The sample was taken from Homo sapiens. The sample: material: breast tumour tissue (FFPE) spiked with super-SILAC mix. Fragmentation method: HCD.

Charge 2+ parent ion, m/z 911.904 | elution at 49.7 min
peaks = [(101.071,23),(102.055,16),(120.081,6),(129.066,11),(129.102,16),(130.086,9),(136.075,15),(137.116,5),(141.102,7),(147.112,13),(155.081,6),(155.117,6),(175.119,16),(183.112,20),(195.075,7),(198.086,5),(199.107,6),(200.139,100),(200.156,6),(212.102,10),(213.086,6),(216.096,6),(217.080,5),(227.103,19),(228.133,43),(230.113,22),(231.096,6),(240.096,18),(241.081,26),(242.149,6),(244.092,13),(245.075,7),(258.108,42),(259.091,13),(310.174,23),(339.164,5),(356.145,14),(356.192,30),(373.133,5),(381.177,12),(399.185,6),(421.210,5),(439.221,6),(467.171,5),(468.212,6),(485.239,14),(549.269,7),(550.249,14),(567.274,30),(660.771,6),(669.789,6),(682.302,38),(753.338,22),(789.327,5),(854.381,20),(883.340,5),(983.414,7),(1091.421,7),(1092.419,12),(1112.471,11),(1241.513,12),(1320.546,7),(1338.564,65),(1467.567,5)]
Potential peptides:
1) NIQEPEEETAN(deam)QEYK	98%
Modifications: deamidation on N11
Elemental formula: C76H115N19O33
Backbone bonds with an ion: 13 of 14
Neutral mass: 1821.793 Da
Ion assignments: 101.071 imm. Q; 102.055 imm. E; 129.102 y1-H2O; 130.086 y1-NH3; 136.075 imm. Y; 147.112 y1; 199.107 int(EP-CO); 200.139 a2; 213.086 int(ET-H2O); 216.096 int(N(deam)Q-CO); 227.103 int(EP); 228.133 b2; 230.113 int(QE-CO); 231.096 int(ET); 240.096 int(QE-H2O); 241.081 int(EE-H2O); 242.149 int(IQ); 244.092 int(N(deam)Q); 258.108 int(QE); 259.091 int(EE); 310.174 y2; 339.164 b3-NH3; 356.145 int(EPE); 356.192 b3; 373.133 int(N(deam)QE); 421.210 y3-H2O; 439.221 y3; 468.212 b4-NH3; 485.239 b4; 549.269 y4-H2O; 550.249 y4-NH3; 567.274 y4; 660.771 y11-H2O²⁺; 669.789 y11²⁺; 682.302 y5; 753.338 y6; 789.327 y13-H2O²⁺; 854.381 y7; 983.414 y8; 1112.471 y9; 1241.513 y10; 1320.546 y11-H2O; 1338.564 y11